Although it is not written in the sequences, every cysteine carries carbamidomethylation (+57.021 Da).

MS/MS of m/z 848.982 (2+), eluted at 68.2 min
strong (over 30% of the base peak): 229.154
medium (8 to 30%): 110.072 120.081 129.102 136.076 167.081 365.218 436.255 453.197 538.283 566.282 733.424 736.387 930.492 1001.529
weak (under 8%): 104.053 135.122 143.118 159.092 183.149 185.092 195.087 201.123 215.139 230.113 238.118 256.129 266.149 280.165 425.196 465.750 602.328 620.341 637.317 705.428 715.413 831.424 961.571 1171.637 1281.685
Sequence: AVPPEEIPPAVAPSIPL [highly likely, 85%]
Mods: none
Chemical formula: C80H129N17O23
Calculated mass: 1695.9447 Da
Bonds covered: 6 of 16
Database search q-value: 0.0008
Protein match: Titin (Ttn, A2ASS6)
Protein positions: 9839-9855
Neutral mass: 1695.949 Da
Peptide ends: one end was not made by the enzyme
Fragment ions: 143.118: a2 | 229.154: y2 | 238.118: internal APS-H2O | 256.129: internal APS | 266.149: internal PPA | 365.218: b4 | 436.255: internal PPAVA | 453.197: internal PPEE | 566.282: internal PPEEI | 736.387: b7 | 930.492: b9 | 961.571: y10 | 1001.529: b10 | 1171.637: b12

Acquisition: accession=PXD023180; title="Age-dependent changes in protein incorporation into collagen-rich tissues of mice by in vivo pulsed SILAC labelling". The sample under study is from Mus musculus. The sample: treatment: pulsed SILAC heavy lysine diet. Peptides were produced with trypsin as the protease. Fragmentation technique: HCD.